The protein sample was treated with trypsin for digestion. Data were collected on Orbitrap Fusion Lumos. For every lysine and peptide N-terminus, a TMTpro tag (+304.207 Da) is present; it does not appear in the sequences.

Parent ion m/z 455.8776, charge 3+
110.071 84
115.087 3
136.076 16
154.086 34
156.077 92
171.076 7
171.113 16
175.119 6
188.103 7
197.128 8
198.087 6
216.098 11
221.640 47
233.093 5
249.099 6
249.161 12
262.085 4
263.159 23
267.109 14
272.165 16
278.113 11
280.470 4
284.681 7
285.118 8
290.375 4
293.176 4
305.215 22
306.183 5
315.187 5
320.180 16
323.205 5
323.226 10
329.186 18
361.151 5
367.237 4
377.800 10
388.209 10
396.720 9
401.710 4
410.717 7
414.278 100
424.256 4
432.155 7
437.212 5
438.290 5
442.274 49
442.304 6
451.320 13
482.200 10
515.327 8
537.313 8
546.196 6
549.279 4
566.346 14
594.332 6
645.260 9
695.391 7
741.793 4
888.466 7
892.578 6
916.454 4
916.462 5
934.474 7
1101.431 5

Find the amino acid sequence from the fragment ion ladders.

The 3+ precursor at m/z 455.8776 corresponds to a neutral mass of 1364.611 Da.

y series, C-terminal residue first, counted from water plus a proton (19.018):
y1 156.077: +137.059 = H
y2 285.118: +129.041 = E
y3 432.155: +147.037 = M(+15.99)
y4 546.196: +114.041 = N
From the last y ion to the intact peptide (MH+): 819.42 = a gap (residues unknown)

b ions: N-terminus first, starting mass one proton (1.007):
b1 442.274: +441.267 = H with the terminal +304.21
b? 934.474: +492.200 = a gap (residues unknown)
End of the b ladder to MH+ - H2O: 413.13 = a gap (residues unknown)

The complement of y 546.196 lies 378.16 from b 442.274: a gap (residues unknown)

What the steps support is H[gap 378.16]NM[+15.9949]EH; they leave the rest open.

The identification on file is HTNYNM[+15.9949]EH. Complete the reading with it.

TNY weighs 378.154, for the gap of 378.16.
Total: 1364.610 Da calculated, 1364.611 Da from the precursor.

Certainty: 0.99
Marked peaks: imm H 110.071; imm Y 136.076; y1 156.077; int. TN-28 188.103; int. TN-18 198.087; int. TN 216.098; b1^2+ 221.640; int. NM[+15.9949] 262.085; b2-18^2+ 263.159; y2-18 267.109; b2^2+ 272.165; int. NY 278.113; y2 285.118; tag ion 305.215; b3-18^2+ 320.180; b3^2+ 329.186; b4-18^2+ 401.710; b4^2+ 410.717; a1 414.278; y3 432.155; b1 442.274; y4-64 482.200; a2 515.327; y4 546.196; y5-64 645.260; b5-18 916.462; b5 934.474